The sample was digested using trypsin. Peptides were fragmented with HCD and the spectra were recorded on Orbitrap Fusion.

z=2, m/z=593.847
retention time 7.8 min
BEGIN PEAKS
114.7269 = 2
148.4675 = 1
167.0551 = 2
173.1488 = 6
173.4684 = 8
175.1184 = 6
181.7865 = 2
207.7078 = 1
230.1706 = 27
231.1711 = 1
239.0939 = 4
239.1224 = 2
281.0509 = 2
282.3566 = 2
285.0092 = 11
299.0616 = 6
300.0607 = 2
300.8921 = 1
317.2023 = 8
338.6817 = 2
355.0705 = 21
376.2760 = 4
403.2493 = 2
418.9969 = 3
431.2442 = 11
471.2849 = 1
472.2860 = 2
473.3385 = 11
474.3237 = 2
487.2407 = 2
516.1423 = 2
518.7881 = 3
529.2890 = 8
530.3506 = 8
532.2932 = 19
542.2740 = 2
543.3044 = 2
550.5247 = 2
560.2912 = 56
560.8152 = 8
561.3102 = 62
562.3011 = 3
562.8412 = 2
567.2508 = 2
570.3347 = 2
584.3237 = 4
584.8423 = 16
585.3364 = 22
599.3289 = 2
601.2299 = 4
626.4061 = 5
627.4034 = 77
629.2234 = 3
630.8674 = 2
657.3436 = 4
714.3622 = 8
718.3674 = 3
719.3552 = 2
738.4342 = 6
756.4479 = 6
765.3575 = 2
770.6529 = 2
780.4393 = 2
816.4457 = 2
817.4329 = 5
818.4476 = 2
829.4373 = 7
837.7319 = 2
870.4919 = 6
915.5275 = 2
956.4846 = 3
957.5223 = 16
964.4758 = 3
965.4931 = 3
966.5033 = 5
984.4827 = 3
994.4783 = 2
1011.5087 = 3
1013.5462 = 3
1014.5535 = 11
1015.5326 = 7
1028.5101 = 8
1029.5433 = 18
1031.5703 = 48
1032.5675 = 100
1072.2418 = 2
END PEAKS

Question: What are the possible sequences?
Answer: (tmt)-SNEPGPK(tmt) 99%

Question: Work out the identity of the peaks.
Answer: 627.40 -> y_4; 560.29 -> b_3; 230.17 -> tag ion; 585.34 -> precursor-NH3++; 532.29 -> a_3; 584.84 -> precursor-H2O++; 431.24 -> b_2; 530.35 -> y_3; 317.20 -> b_1; 714.36 -> b_5; 756.45 -> y_5; 870.49 -> y_6; 738.43 -> y_5-H2O; 657.34 -> b_4; 376.28 -> y_1; 403.25 -> a_2; 542.27 -> b_3-H2O; 231.17 -> tag ion 13C

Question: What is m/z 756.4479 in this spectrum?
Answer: m/z 756.4479 is y_5: the last 5 residues (EPGPK), charge 1+.

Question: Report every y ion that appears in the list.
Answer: y1, y3, y4, y5 and y6.

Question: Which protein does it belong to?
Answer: Fe2OG dioxygenase domain-containing protein (CHLRE_02g084400v5, A0A2K3E0V9), residues 166 to 172.

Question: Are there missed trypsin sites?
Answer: None were missed.